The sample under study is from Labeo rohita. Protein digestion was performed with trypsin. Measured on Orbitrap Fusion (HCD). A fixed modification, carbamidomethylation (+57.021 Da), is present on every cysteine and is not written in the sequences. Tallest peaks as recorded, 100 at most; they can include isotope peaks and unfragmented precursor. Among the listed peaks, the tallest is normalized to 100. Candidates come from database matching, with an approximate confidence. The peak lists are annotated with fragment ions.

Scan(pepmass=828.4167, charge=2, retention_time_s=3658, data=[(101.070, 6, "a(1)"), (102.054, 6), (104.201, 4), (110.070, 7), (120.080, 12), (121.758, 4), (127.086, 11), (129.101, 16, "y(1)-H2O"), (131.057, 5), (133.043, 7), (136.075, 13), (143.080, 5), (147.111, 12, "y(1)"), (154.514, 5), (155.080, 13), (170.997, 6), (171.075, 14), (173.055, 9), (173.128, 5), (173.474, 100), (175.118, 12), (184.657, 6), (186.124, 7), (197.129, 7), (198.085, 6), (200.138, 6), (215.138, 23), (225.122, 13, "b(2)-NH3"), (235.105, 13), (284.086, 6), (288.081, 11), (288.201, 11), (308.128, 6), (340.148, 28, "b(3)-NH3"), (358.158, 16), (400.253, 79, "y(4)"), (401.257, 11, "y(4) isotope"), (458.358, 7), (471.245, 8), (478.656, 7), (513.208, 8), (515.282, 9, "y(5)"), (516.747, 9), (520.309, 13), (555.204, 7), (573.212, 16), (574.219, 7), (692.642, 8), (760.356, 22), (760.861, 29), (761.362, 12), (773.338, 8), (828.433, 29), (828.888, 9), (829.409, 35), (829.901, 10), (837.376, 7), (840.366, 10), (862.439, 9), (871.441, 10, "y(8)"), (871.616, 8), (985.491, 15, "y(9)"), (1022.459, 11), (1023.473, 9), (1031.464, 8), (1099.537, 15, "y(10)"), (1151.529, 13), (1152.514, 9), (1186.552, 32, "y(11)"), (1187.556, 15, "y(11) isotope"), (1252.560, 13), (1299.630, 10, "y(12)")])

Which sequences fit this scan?
QLDLSNNDLQDPGVK (99%)

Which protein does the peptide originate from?
Stonustoxin subunit alpha (H4Q32_012651, A0ABQ8M0W3), residues 71 to 85.